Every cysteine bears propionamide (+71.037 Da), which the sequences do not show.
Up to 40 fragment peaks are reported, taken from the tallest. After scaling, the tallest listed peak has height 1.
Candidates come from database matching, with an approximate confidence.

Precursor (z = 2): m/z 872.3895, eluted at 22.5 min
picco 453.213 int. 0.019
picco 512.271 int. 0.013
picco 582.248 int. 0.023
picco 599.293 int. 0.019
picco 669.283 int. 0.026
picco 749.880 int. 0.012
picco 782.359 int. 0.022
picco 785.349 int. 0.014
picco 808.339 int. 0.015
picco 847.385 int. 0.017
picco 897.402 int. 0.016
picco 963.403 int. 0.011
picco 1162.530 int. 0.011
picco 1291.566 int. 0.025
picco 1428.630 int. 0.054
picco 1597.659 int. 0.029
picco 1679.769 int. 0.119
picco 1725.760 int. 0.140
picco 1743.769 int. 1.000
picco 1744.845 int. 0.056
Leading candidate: ESVHESIDTM(ox)SPMHK (98%)
Modifications: oxidation on M10
Monoisotopic mass: 1742.7604 Da
Matched intensity: 78%
Bonds covered: 9 of 14
Source protein: Microtubule-associated protein 2 (MAP2, P11137)
Protein positions: 600-614
Species: Homo sapiens
Precursor neutral mass: 1742.764 Da
Residues the ladder does not order: E1-V3, T9-M10, P12-H14
Annotation:
b4: 453.213
y4: 512.271
b5: 582.248
y5: 599.293
b6: 669.283
b7: 782.359
y7: 847.385
b8: 897.402
y10: 1162.530
y11: 1291.566
y12: 1428.630
b14: 1597.659
precursor: 1743.769

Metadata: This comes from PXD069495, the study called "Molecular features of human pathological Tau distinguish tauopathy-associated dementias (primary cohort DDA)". The sample analysed here came from Homo sapiens. Sample details: material: cerebral cortex; clinical group: chronic traumatic encephalopathy; extract: sarkosyl-insoluble fraction. Proteolysis: trypsin. Mass spectrometer: timsTOF Pro.